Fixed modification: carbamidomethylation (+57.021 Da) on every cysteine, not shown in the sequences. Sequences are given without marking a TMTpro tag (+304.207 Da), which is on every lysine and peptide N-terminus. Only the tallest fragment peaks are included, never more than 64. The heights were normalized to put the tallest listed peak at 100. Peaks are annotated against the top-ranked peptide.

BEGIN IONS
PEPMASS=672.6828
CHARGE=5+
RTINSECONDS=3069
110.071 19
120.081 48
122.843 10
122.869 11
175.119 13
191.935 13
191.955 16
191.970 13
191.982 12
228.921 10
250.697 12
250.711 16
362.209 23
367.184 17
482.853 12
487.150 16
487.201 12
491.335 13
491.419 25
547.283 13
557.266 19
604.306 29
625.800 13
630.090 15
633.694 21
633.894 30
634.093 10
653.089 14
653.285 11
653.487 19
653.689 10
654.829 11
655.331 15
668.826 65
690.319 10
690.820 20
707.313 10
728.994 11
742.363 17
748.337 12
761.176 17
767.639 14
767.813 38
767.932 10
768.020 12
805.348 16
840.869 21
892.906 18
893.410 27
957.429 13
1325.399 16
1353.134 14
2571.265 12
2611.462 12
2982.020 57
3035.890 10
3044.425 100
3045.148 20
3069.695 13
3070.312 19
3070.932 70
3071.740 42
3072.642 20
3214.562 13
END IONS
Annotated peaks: 110.071 -> immonium H, 120.081 -> immonium F, 175.119 -> y1, 362.209 -> b3++, 482.853 -> y11+++, 547.283 -> b7++, 604.306 -> b8++, 653.089 -> precursor-H3PO4^5, 653.285 -> precursor-H3PO4^5 iso1, 653.487 -> precursor-H3PO4^5 iso2, 653.689 -> precursor-H3PO4^5 iso3, 668.826 -> b9++, 742.363 -> b10++, 892.906 -> b13++, 893.410 -> b13++ iso1, 957.429 -> b14++
First choice: FRDPGSENEFADDEHS[+79.9663]TVEES[+79.9663]EGRR
Match probability: 50%
Other contenders: FRDPGSENEFADDEHST[+79.9663]VEES[+79.9663]EGRR (30%); FRDPGSENEFADDEHS[+79.9663]T[+79.9663]VEESEGRR (10%)
These differ only in where the modification sits.
Protein match: Sodium channel protein type 8 subunit alpha (Scn8a, Q9WTU3) | Protein positions: 574-598 | Taxon: Mus musculus

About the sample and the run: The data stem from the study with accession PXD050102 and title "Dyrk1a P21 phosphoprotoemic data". The sample under study is from Mus musculus. The sample: material: whole brain; time: postnatal day 21; extract: phosphopeptide immunoaffinity enrichment. Enzyme: trypsin. Data were collected with HCD fragmentation on Orbitrap Fusion.